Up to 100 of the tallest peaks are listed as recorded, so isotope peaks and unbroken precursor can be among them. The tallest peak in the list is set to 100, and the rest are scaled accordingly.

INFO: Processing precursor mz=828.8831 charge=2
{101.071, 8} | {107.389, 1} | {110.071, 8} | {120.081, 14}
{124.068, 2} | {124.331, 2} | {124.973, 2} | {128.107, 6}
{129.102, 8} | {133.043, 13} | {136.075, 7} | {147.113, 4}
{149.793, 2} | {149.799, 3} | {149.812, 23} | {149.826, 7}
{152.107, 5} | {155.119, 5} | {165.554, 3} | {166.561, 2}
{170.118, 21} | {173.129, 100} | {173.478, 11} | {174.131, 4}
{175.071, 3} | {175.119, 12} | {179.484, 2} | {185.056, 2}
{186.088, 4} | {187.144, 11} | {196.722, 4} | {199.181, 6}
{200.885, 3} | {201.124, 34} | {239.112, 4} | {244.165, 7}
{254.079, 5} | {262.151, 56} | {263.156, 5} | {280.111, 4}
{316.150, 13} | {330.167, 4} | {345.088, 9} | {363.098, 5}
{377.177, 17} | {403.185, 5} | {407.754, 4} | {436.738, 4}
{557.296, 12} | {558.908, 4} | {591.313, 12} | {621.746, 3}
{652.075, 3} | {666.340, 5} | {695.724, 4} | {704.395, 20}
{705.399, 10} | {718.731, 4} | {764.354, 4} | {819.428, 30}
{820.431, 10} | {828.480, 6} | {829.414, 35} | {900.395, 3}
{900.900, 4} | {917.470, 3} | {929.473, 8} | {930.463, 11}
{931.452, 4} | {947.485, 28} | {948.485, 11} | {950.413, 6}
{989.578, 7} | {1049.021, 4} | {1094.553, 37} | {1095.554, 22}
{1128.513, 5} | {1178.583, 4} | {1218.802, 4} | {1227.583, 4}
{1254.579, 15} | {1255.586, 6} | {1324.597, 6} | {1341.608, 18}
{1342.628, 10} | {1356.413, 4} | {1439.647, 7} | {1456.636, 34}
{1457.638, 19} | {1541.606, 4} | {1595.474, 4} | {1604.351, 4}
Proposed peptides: {"TVDSC[+57.0215]FQDLK[+86.0368]DSR": 0.90}
Modified residues: carbamidomethylation on C5 and hydroxyisobutyrylation on K10
Formula: C68H109N19O27S
Mass error: +3.3 ppm
Matched intensity: 63%
Backbone bonds with an ion: 11 of 12
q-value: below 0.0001
Annotation: 101.071 (imm(Q)), 120.081 (imm(F)), 133.043 (imm(C(cam))), 173.129 (a2), 174.131 (a2+i), 175.119 (y1), 201.124 (b2), 262.151 (y2), 263.156 (y2+i), 316.150 (b3), 330.167 (int(K[+86.0368]D)), 345.088 (int(DSC[+57.0215]-H2O)), 363.098 (int(DSC[+57.0215])), 377.177 (y3), 403.185 (b4), 591.313 (y4), 704.395 (y5), 705.399 (y5+i), 819.428 (y6), 820.431 (y6+i), 929.473 (y7-H2O), 930.463 (y7-NH3), 947.485 (y7), 948.485 (y7+i), 1094.553 (y8), 1095.554 (y8+i), 1254.579 (y9), 1255.586 (y9+i), 1324.597 (y10-NH3), 1341.608 (y10), 1456.636 (y11), 1457.638 (y11+i)

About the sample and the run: The sample comes from Mus musculus. The digesting enzyme was trypsin. Fragmentation: HCD; instrument: Q Exactive Plus.